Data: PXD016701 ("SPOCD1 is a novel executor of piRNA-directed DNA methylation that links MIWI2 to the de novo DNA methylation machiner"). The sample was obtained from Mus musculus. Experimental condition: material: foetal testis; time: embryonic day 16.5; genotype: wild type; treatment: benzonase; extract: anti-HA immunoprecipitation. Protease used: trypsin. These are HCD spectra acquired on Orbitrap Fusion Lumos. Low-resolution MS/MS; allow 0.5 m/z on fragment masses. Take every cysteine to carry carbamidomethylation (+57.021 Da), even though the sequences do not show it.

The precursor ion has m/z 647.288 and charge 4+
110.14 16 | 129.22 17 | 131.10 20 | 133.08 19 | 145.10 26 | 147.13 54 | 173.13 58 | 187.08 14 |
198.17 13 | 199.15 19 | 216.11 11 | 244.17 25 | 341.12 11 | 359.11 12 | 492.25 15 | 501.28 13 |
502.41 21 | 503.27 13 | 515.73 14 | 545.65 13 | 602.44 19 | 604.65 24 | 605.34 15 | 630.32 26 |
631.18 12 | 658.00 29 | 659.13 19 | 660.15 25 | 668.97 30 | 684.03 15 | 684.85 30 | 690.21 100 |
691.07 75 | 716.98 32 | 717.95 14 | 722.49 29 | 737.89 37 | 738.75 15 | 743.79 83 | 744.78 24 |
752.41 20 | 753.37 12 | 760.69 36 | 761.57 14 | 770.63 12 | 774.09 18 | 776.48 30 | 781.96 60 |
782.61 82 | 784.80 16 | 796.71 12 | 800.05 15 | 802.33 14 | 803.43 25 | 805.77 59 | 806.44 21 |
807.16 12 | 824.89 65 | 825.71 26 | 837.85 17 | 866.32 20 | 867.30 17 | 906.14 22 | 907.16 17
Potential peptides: {"N(deam)GADCPCHQLDNLSHNFLIM(ox)GR": "very high"}
Modified residues: deamidation on N1 and oxidation on M20; Molecular formula: C106H164N34O36S3; Monoisotopic mass: 2585.1210 Da; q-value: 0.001; Protein: Secreted frizzled-related protein 1 (Sfrp1, Q8C4U3); Position in protein: 252-273; Organism: Mus musculus
Annotation:
110.14 → imm H
145.10 → a2+
173.13 → b2+
216.11 → a3+
244.17 → b3+
341.12 → b4-H2O+
359.11 → b4+
492.25 → y4+
501.28 → b5-H2O+
604.65 → y15+++
605.34 → y5+
658.00 → y16+++
690.21 → y17+++
716.98 → y12++
743.79 → y18+++
752.41 → y6+
753.37 → y6+ isotope
781.96 → y19+++
805.77 → y20+++
837.85 → y14++
866.32 → y7+
906.14 → y15++